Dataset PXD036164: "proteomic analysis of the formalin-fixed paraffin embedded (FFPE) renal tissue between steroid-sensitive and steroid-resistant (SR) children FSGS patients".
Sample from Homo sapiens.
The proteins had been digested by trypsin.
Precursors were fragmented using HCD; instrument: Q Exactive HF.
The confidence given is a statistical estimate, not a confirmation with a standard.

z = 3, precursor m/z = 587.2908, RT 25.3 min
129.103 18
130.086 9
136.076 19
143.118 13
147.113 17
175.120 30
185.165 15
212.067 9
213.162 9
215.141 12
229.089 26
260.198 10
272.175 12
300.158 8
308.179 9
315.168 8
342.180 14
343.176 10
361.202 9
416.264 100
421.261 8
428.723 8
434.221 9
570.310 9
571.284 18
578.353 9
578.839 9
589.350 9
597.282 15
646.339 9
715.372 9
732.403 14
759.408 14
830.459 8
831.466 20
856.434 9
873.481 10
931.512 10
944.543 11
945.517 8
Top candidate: [+57.0215]-LHLVSPADSGEYVC[+57.0215]R (very weak) or LH[+57.0215]LVSPADSGEYVC[+57.0215]R (very weak)
The site of the modification is ambiguous.
Precursor neutral mass: 1758.851 Da
Assignments for the first candidate: 175.120: y1+ | 136.076: immonium Y | 597.282: y4+ | 143.118: a1+ | 589.350: b5-H2O+ | 434.221: y3+ | 421.261: b3+